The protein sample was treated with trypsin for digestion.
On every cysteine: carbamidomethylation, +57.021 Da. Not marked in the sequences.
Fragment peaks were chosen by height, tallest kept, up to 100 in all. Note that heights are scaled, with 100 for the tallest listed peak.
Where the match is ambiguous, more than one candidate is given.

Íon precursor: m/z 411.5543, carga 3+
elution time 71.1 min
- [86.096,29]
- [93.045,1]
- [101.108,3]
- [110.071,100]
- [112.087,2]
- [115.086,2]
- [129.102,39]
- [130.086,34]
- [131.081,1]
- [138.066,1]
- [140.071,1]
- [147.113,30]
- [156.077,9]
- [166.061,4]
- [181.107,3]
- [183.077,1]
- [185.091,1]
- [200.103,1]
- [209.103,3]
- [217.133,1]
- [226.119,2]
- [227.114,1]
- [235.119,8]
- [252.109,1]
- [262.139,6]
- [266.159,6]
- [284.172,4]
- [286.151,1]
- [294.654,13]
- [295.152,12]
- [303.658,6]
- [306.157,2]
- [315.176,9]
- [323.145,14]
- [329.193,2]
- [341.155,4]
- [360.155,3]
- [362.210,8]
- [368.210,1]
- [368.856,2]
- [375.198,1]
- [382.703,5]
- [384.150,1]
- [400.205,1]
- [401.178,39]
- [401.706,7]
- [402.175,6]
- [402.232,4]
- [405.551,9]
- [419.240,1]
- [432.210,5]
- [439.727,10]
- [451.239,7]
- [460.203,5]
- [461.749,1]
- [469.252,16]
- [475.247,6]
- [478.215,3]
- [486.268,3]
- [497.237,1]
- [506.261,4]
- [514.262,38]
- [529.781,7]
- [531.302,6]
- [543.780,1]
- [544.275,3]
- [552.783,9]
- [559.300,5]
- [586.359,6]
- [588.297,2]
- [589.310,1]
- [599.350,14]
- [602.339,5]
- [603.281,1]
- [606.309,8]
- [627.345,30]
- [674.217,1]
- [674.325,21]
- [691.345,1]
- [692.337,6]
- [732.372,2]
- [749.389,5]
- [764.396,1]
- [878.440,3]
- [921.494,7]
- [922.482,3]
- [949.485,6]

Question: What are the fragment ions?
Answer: 110.071 H immonium; 401.178 b3; 129.102 y1-H2O; 514.262 b4; 130.086 y1-NH3; 147.113 y1; 627.345 b5; 86.096 L/I immonium; 469.252 y5; 323.145 internal-HGGA; 599.350 a5; 439.727 b8++; 405.551 precursor-H2O+++; 606.309 y6; 921.494 a9; 266.159 y2-H2O; 949.485 b9; 475.247 b9++; 303.658 y6++; 382.703 b6++; 284.172 y2; 101.108 K immonium; 486.268 a4; 209.103 internal-AH; 181.107 internal-AH-CO; 878.440 b8; 112.087 R-NH3 immonium; 286.151 b2; 384.150 b3-NH3; 252.109 internal-HGG; 497.237 b4-NH3; 543.780 b10++

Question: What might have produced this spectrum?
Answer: {"REDLIHGGAHK": "confident"}

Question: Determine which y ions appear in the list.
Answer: y1, y2, y5 and y6.

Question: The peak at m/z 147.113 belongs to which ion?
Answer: m/z 147.113 corresponds to y1, i.e. the last residue (K), charge 1+.